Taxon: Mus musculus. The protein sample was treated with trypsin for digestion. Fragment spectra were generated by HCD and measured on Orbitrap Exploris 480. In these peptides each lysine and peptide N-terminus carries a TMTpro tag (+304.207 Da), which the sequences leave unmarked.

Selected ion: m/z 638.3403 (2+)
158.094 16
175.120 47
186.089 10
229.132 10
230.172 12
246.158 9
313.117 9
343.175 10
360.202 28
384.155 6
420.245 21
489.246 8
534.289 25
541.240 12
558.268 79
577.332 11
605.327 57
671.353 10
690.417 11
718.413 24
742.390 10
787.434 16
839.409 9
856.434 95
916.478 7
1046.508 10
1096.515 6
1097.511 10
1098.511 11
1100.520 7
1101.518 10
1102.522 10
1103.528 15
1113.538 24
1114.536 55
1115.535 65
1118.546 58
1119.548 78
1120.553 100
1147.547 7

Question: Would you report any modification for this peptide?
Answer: No modification to report.

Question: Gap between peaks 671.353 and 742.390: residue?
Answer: Between the peaks lies a gap of 71.037, matching alanine (A), for which the residue mass is 71.037.

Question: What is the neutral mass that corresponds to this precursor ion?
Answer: 1274.666 Da, obtained as 2 × (m/z − 1.00728).

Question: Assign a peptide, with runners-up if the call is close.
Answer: {"DNAGPEVNR": "95%"}

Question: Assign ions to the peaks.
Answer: [(175.12, "y1"), (671.35, "y6"), (742.39, "y7"), (856.43, "y8"), (420.25, "b1"), (534.29, "b2"), (605.33, "b3"), (158.09, "y1-NH3"), (839.41, "y8-NH3"), (577.33, "a3")]

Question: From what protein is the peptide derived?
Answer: Vacuolar protein sorting 13D (Vps13d, B1ART2), residues 1444 to 1452.

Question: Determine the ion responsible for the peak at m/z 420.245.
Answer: The signal at m/z 420.245 corresponds to b1, namely the first residue (D), charge 1+.